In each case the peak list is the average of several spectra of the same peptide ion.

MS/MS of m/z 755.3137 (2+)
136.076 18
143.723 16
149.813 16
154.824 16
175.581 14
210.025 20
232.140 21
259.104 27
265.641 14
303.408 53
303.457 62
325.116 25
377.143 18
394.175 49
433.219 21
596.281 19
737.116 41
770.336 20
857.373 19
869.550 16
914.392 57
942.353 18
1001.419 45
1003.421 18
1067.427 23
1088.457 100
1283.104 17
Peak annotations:
ion	m/z
imm. Y	136.076
y2	232.140
b4	259.104
y5	433.219
y6	596.281
y8	770.336
y9	857.373
y10	914.392
y11	1001.419
y12	1088.457
First choice: SGGGYSSGSSSYGSGGR 99%
Mods: none; Calculated monoisotopic mass: 1508.6128 Da; Matched intensity: 44%; Order taken from the database: S1-G4, G13-G15, G16-R17

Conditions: Material from Escherichia coli was analysed. MS2 fragmentation method: HCD.